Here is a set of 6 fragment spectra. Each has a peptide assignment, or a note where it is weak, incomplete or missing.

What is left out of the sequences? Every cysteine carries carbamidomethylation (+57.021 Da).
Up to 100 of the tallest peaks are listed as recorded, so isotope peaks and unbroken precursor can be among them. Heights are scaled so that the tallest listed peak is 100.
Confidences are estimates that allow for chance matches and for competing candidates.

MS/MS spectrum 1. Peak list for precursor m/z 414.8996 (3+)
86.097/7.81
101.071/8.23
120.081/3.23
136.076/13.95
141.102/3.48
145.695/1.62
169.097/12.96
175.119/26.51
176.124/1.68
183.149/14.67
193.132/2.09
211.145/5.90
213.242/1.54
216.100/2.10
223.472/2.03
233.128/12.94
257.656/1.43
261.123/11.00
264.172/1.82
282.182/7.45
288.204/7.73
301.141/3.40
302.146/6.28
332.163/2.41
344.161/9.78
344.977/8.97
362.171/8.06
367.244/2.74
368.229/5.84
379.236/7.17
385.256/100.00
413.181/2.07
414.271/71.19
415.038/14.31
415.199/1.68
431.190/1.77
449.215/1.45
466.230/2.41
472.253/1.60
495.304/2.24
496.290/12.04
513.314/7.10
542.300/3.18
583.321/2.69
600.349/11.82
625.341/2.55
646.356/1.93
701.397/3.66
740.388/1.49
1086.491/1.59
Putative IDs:
- APIPYTSQPLR	99%
Explained intensity: 71%; Bond coverage: 9 of 10; Neutral mass: 1241.677 Da
Peak assignments:
- y3, 385.256
- y1, 175.119
- int PI-28, 183.149
- immonium Y, 136.076
- b2, 169.097
- int PY-28, 233.128
- y4-17, 496.290
- y5, 600.349
- int PY, 261.123
- int PYT-18, 344.161
- immonium Q, 101.071
- int PYT, 362.171
- immonium L/I, 86.097
- y2, 288.204
- b3, 282.182
- b4, 379.236
- y4, 513.314
- int PI, 211.145
- y3-17, 368.229
- y6, 701.397
- a2, 141.102
- b5, 542.300
- y3-18, 367.244
- y5-17, 583.321
- b6-18, 625.341
- y4-18, 495.304
- int SQ, 216.100
- y3^2+, 193.132
- b3-18, 264.172
- y1 isotope, 176.124
- y8-18^2+, 472.253

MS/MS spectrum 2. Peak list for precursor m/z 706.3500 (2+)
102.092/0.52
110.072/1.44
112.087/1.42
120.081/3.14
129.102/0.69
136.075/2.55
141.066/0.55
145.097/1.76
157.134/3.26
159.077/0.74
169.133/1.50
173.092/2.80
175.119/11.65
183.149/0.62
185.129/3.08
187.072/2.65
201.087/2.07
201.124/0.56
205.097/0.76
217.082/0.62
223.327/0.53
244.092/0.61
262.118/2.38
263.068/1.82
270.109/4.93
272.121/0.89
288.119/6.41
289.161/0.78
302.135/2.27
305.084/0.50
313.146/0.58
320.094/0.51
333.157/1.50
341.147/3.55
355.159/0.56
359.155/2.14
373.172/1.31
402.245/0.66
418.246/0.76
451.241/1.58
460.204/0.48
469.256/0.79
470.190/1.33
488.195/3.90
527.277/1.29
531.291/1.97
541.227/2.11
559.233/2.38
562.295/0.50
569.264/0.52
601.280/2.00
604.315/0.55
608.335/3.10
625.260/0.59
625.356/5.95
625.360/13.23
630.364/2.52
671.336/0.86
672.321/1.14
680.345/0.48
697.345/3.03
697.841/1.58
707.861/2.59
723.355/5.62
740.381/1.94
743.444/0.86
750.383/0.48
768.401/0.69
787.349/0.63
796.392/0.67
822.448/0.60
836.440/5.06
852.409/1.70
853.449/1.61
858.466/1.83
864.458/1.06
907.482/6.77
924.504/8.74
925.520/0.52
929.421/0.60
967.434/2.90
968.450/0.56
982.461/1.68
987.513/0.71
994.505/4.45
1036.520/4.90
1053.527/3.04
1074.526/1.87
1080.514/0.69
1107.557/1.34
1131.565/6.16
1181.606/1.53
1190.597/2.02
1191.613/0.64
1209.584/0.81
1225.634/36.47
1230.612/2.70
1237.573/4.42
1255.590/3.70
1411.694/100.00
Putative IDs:
- ADTAEALDFFRR	99%
Explained intensity: 75%; Bond coverage: 8 of 11; Source protein: alcohol dehydrogenase (BJF96_g4110, A0A2J8CIU0); Protein positions: 304-315; Neutral mass: 1410.685 Da
Peak assignments:
- precursor, 1411.694
- y10, 1225.634
- y1, 175.119
- y7, 924.504
- y7-17, 907.482
- b3, 288.119
- y4, 625.356
- y5-17, 723.355
- y6-17, 836.440
- b3-18, 270.109
- y8-17, 1036.520
- b11, 1237.573
- b5, 488.195
- b4-18, 341.147
- int AL-28, 157.134
- immonium F, 120.081
- y4-17, 608.335
- int AL, 185.129
- y8, 1053.527
- precursor-18^2+, 697.345
- int TA, 173.092
- b2, 187.072
- b6, 559.233
- int TAE, 302.135
- b4, 359.155
- b6-18, 541.227
- int AE, 201.087
- y5, 740.381
- int TA-28, 145.097
- int FFR, 451.241
- precursor-18^2+ isotope, 697.841
- immonium R-17, 112.087
- y9-17, 1107.557
- b5-18, 470.190
- int TAEA, 373.172
- y8^2+, 527.277
- b7, 672.321
- int AEA, 272.121
- a11, 1209.584
- a2, 159.077
- b8, 787.349
- int DT, 217.082
- y10-18^2+, 604.315
- a5, 460.204

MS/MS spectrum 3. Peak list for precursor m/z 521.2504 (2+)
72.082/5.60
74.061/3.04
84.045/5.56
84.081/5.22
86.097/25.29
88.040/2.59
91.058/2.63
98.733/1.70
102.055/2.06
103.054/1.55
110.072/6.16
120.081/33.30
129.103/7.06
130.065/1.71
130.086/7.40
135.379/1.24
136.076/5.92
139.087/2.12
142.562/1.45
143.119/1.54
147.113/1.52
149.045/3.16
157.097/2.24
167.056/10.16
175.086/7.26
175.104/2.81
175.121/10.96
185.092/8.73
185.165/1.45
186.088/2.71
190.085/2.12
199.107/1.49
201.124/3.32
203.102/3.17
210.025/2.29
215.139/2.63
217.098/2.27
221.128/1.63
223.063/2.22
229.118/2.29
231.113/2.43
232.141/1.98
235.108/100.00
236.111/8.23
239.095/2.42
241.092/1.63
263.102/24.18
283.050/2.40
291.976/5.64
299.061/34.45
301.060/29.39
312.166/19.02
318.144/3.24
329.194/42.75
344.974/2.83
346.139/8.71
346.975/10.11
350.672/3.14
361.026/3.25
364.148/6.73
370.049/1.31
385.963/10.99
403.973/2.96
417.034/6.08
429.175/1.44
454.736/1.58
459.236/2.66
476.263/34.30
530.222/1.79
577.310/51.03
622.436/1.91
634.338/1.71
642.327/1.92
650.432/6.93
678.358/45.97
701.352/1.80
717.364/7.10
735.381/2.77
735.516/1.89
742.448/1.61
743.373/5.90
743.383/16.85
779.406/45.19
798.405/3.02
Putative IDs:
- DFTTTFPGR	90%
Explained intensity: 59%; Bond coverage: 7 of 8; Neutral mass: 1040.486 Da
Peak assignments:
- a2, 235.108
- y5, 577.310
- y6, 678.358
- y7, 779.406
- y3, 329.194
- y4, 476.263
- immonium F, 120.081
- b2, 263.102
- y3-17, 312.166
- y1, 175.121
- int TT-18, 185.092
- b3-18, 346.139
- a2 isotope, 236.111
- b3, 364.148
- int TT, 203.102
- immonium T, 74.061
- y4-17, 459.236
- a1, 88.040
- y2, 232.141
- y8-18^2+, 454.736

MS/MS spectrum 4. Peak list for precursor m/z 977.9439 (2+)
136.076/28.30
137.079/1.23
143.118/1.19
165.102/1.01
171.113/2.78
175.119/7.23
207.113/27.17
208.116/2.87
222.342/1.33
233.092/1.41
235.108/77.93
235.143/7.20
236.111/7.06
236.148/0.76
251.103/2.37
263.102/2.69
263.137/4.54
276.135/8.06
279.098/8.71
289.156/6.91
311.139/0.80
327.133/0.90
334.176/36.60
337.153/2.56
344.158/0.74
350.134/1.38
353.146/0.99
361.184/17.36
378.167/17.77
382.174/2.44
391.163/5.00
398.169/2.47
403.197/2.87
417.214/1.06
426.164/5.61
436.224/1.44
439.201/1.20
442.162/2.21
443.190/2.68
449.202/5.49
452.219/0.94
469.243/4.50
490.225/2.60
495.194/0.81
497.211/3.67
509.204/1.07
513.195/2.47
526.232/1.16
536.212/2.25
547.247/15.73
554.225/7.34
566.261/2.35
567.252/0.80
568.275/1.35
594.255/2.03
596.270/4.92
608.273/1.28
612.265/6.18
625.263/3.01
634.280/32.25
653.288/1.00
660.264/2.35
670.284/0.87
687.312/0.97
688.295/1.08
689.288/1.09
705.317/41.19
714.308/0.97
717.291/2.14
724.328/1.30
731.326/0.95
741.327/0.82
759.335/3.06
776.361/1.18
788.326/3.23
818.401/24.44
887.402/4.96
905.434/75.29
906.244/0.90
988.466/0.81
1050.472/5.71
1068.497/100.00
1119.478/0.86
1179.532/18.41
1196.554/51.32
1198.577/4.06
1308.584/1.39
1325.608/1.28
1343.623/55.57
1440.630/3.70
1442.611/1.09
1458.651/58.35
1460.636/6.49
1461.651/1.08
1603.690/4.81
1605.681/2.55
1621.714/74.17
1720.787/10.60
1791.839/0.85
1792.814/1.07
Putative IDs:
- YAVYDFQYSLASGEGER	99%
Explained intensity: 90%; Bond coverage: 14 of 16; Neutral mass: 1953.873 Da
Peak assignments:
- y10, 1068.497
- b2, 235.108
- y9, 905.434
- y14, 1621.714
- y13, 1458.651
- y12, 1343.623
- y11, 1196.554
- y7, 705.317
- b3, 334.176
- y6, 634.280
- immonium Y, 136.076
- a2, 207.113
- y8, 818.401
- y11-17, 1179.532
- int VYD, 378.167
- y3, 361.184
- y5, 547.247
- y15, 1720.787
- int YD, 279.098
- int FQ, 276.135
- int YDFQ, 554.225
- y1, 175.119
- int VY-28, 235.143
- b2 isotope, 236.111
- b5, 612.265
- int YDF, 426.164
- int AVYD, 449.202
- int DFQ, 391.163
- b7, 887.402
- y14-18, 1603.690
- int VY, 263.137
- y13-18, 1440.630
- b6, 759.335
- a2 isotope, 208.116
- int AV, 171.113
- int DF, 263.102
- y4, 490.225
- int YS, 251.103
- b5-18, 594.255
- int YS-18, 233.092
- y12-18, 1325.608
- immonium Y isotope, 137.079
- int FQY, 439.201
- int AV-28, 143.118
- int FQYS, 526.232
- y7-17, 688.295
- y7-18, 687.312
- b9-18, 1119.478
- b6-18, 741.327
- int VY-28 isotope, 236.148
- y3-17, 344.158

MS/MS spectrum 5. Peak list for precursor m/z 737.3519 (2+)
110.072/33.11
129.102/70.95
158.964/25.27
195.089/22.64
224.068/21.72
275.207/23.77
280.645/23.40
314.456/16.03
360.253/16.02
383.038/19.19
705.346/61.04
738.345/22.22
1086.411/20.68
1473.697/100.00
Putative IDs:
- HGGIDAM[Oxidation]SADDLKK	60%
- none of these	40%
Neutral mass: 1472.689 Da
Peak assignments:
- precursor, 1473.697
- y1-18, 129.102
- immonium H, 110.072
- y2, 275.207
- b2, 195.089
- b11, 1086.411

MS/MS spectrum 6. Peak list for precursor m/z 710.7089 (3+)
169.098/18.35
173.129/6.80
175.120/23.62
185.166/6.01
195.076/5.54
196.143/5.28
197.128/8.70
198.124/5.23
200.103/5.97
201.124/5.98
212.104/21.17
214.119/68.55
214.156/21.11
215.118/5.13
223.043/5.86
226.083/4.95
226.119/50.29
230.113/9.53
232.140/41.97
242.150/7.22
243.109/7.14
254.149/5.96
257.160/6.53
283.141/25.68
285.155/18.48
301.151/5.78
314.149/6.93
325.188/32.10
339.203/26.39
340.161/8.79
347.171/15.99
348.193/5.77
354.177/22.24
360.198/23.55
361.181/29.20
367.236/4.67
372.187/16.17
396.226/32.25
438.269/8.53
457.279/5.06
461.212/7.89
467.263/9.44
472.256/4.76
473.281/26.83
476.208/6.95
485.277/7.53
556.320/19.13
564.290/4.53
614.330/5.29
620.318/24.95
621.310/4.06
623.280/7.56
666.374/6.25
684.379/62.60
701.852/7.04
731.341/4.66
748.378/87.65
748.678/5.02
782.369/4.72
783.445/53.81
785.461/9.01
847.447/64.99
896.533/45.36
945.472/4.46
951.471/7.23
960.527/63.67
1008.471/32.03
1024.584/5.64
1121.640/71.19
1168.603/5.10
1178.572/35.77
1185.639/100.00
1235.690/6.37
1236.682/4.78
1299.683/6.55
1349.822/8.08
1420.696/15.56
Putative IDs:
- AAAASIFAQNPQLVQM[Oxidation]IQGR	99%
Explained intensity: 76%; Bond coverage: 14 of 19; Neutral mass: 2129.105 Da
Peak assignments:
- y10, 1185.639
- y6, 748.378
- y10-64, 1121.640
- b3, 214.119
- y7, 847.447
- y8, 960.527
- y6-64, 684.379
- y7-64, 783.445
- int PQ, 226.119
- y8-64, 896.533
- y2, 232.140
- y4, 473.281
- int PQL, 339.203
- y5, 620.318
- y1, 175.120
- y3, 360.198
- b5-18, 354.177
- int NP, 212.104
- int QL-28, 214.156
- y5-64, 556.320
- b4, 285.155
- b5, 372.187
- int FAQ, 347.171
- int AAS, 230.113
- b6-18, 467.263
- int QNP, 340.161
- int PQLV, 438.269
- int FAQN, 461.212
- b6, 485.277
- int QL, 242.150
- int QN, 243.109
- int SI-28, 173.129
- y11, 1299.683
- a4, 257.160
- y11-64, 1235.690
- int SI, 201.124
- int AQ, 200.103
- int AAAS, 301.151
- int SIF, 348.193
- y9-64, 1024.584
- b7-18, 614.330
- int PQ-28, 198.124
- y10-17, 1168.603
- a6, 457.279
- y8-17^2+, 472.256
- y6-17, 731.341
- b10, 945.472

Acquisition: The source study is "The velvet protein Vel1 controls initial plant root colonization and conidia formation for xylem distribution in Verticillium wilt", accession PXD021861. Organism: Verticillium dahliae JR2. Protein digestion was performed with trypsin. Run on Q Exactive HF. Multiply charged fragments may be listed at their singly charged m/z, since the data were charge-deconvoluted.